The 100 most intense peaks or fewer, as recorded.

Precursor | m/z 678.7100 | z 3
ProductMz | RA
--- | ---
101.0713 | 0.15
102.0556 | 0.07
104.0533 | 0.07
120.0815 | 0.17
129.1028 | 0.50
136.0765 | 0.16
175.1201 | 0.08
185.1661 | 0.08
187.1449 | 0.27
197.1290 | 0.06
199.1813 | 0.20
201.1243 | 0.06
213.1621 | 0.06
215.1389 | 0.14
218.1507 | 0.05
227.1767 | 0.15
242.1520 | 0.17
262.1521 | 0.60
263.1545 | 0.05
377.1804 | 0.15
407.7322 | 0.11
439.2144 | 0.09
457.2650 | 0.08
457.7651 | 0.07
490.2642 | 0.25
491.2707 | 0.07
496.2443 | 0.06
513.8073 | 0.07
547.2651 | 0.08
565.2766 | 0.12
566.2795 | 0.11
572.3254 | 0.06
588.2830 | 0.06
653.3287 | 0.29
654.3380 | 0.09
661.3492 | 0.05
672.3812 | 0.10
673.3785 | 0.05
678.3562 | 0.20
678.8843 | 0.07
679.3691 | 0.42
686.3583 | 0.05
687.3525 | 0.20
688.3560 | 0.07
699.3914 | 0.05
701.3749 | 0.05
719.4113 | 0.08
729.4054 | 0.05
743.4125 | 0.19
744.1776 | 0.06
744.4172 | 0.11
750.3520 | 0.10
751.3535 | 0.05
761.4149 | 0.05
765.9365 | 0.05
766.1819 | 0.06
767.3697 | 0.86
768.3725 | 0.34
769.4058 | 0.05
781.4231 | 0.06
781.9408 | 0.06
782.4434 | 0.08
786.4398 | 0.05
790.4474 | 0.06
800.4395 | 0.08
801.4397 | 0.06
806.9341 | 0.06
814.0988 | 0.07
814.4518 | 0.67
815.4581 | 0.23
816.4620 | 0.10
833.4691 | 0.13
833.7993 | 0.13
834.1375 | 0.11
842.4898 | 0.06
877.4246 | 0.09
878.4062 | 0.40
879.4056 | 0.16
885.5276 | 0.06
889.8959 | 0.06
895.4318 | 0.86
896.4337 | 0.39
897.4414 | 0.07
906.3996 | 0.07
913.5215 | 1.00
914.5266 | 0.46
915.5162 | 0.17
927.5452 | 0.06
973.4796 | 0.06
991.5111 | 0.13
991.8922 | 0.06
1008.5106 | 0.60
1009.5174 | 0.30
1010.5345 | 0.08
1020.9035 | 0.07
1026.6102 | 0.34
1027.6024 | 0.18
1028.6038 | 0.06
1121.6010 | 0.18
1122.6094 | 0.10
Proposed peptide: IIDKMAAAVILQNYLDSR
Match probability: 0.99
Error: +5.0 ppm | Cleavages seen: 13 of 17 | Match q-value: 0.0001 | Protein: Putative pre-16S rRNA nuclease (SAMN02745219_02279, A0A1M6ICR1) | Stretches of unproven order: D3-A6
What each peak is:
mz,ion
175.1201,y1 +R
262.1521,y2 +S
377.1804,y3 +D
490.2642,y4 +L
653.3287,y5 +Y
767.3697,y6 +N
895.4318,y7 +Q
1008.5106,y8 +L
1121.6010,y9 +I
227.1767,b2 +II
672.3812,b6
743.4125,b7 +A
814.4518,b8 +A
407.7322,b8²⁺
913.5215,b9 +V
457.2650,b9²⁺
1026.6102,b10 +I
513.8073,b10²⁺
750.3520,y6-NH3
877.4246,y7-H2O
878.4062,y7-NH3
439.2144,y7-H2O²⁺
496.2443,y8-NH3²⁺
199.1813,a2
885.5276,a9
185.1661,internal-VI-CO
213.1621,internal-VI
242.1520,internal-LQ
101.0713,immonium Q
104.0533,immonium M
136.0765,immonium Y
263.1545,y2 isotope
457.7651,b9²⁺ isotope
491.2707,y4 isotope
654.3380,y5 isotope
673.3785,b6 isotope
744.4172,b7 isotope
751.3535,y6-NH3 isotope
768.3725,y6 isotope
815.4581,b8 isotope
816.4620,b8 2nd isotope
879.4056,y7-NH3 isotope
896.4337,y7 isotope
897.4414,y7 2nd isotope
914.5266,b9 isotope
1009.5174,y8 isotope
1122.6094,y9 isotope

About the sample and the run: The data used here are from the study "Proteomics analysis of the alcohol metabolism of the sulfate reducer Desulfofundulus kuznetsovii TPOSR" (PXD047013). Sample origin: Desulfofundulus sp. TPOSR. Sample details: strain: TPOSR (DSM 110707); genome: GCF_011393055.1; material: cells; treatment: lactate (20 mM) as electron donor; time: mid-exponential phase. Cleavage enzyme: trypsin. The instrument in this experiment was Orbitrap Exploris 480; ions were fragmented by HCD.